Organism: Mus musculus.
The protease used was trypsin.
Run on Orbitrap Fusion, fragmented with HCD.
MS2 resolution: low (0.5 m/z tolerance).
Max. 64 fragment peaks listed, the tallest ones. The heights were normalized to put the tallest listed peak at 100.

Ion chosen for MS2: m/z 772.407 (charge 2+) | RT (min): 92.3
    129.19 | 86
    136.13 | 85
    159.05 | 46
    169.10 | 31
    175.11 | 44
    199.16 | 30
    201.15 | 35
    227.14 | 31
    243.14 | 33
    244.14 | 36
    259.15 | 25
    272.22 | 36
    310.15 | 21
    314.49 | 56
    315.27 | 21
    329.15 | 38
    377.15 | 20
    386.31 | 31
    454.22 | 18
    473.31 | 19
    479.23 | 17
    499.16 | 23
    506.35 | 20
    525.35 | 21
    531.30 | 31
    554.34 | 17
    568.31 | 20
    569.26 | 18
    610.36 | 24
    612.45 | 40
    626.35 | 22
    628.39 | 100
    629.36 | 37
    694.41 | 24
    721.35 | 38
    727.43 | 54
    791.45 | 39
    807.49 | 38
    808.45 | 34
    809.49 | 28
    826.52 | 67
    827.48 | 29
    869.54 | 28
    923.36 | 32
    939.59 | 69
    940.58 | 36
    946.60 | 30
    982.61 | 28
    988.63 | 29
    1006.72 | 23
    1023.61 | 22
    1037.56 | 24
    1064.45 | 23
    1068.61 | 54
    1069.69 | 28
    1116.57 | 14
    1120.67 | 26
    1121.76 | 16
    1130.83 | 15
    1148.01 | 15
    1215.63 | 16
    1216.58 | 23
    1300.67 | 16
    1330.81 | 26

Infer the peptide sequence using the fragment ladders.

The precursor at m/z 772.407, charge 2+, has a neutral mass of 1542.799 Da.

From a start of water plus a proton (19.018), the y ions read from the C-terminal end:
y1 175.11: +156.09 = R
y2 272.22: +97.11 = P
y3 386.31: +114.09 = N
y5 612.45: +226.14 = a mass that would fit E + P, or L/I + L/I
y6 727.43: +114.98 = D
y7 826.52: +99.09 = V
y8 939.59: +113.07 = L/I
y9 1068.61: +129.02 = E
y10 1215.63: +147.02 = F
y11 1330.81: +115.18 = D
From the final y ion to the whole peptide (MH+): 213.00 = a mass that would fit G + R, or N + V

These steps get as far as [213.00]DFELVD[226.14]NPR, leaving the gaps open. L stands for leucine or isoleucine, which have the same mass.

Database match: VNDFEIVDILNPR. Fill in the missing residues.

The gap of 213.00 is VN, calculated 213.111.
The gap of 226.14 is IL, calculated 226.168.
Its calculated mass is 1542.804 Da, and the precursor gives 1542.799.

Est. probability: 99%
Assigned peaks:
939.59	y8
826.52	y7
1068.61	y9
727.43	y6
175.11	y1
612.45	y5
329.15	b3
272.22	y2
940.58	y8 13C
386.31	y3
827.48	y7 13C
1069.69	y9 13C
1330.81	y11
1215.63	y10